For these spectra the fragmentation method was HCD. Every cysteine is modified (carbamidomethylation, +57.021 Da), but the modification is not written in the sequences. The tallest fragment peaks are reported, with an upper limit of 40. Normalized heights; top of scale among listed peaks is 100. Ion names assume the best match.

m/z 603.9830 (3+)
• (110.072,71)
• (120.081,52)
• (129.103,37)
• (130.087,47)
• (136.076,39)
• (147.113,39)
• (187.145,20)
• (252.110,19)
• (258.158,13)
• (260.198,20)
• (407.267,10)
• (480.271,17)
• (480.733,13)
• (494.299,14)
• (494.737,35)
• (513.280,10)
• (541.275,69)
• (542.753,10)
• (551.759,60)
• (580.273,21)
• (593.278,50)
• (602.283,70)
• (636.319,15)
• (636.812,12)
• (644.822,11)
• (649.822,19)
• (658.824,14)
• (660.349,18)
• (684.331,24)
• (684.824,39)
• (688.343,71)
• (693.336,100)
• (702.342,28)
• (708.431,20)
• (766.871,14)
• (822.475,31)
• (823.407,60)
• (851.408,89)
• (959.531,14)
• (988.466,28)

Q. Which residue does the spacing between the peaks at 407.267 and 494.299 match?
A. The match is serine (S): gap 87.032, residue mass 87.032.

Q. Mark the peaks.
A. 110.072 [immonium H] | 120.081 [immonium F] | 129.103 [y1-H2O] | 130.087 [y1-NH3] | 136.076 [immonium Y] | 147.113 [y1] | 252.110 [HN internal] | 258.158 [b2] | 260.198 [y2] | 407.267 [y3] | 480.271 [y8++] | 494.299 [y4] | 494.737 [b8++] | 513.280 [a5] | 541.275 [b5] | 542.753 [b9-H2O++] | 551.759 [b9++] | 593.278 [b10-H2O++] | 602.283 [b10++] | 649.822 [b11-H2O++] | 658.824 [b11++] | 660.349 [a6] | 688.343 [b6] | 693.336 [b12-H2O++] | 702.342 [b12++] | 708.431 [y6] | 766.871 [b13-H2O++] | 822.475 [y7] | 823.407 [b14-H2O++] | 851.408 [b7] | 959.531 [y8] | 988.466 [b8]

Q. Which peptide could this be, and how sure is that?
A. RTPGEFYHNTLSFLK
Assignment confidence: very strong, 99%

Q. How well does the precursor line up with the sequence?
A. The calculated m/z equals 603.9809; accordingly, the error equals +3.4 ppm.

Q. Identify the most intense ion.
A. The identity of the m/z 693.336 peak is b12-H2O++: the first 12 residues (RTPGEFYHNTLS), charge 2+ after loss of water.

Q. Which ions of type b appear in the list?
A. b2, b5, b6, b7, b8, b9, b10, b11 and b12.